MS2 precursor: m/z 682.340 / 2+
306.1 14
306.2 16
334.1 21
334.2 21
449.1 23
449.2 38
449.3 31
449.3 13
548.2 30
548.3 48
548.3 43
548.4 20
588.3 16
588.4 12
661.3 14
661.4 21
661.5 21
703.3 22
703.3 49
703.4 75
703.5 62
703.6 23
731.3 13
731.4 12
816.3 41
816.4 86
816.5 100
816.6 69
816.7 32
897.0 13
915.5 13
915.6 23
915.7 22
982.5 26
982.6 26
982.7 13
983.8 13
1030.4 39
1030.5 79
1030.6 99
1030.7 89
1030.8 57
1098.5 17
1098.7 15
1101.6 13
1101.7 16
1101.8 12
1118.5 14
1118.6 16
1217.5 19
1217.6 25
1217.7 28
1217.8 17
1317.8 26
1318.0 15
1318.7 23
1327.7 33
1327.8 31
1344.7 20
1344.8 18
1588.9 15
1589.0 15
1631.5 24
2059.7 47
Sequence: (cam)-FEDVLDDQVVK
Match probability: 0.55
Not ruled out: FE(cam)DVLDDQVVK (confidence 0.15)
Precursor neutral mass: 1362.665 Da
Peak assignments under the best match:
ion	m/z
a2	306.2
b2	334.2
b3	449.2
b4	548.3
y5	588.3
b5	661.4
y6	703.4
y7	816.5
y8	915.6
y9	1030.6
b9-NH3	1101.6
b9	1118.6
b10	1217.7

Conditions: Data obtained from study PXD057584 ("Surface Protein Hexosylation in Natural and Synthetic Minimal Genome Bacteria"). The study's record names Mycoplasmoides genitalium G37 and Mycoplasma mycoides subsp. capri str. GM12. The sample: strain: JCVI-Syn3A; material: membrane-enriched cell fraction; genotype: synthetic minimal genome; medium: SP4 medium with 3 mg/mL maltose; time: stationary phase; extract: trypsin/Lys-C digest, C18 cleanup. Proteins were cut into peptides with trypsin. The spectra were recorded on LTQ Orbitrap Velos Pro. The fragment scans are low resolution (about ±0.5 m/z).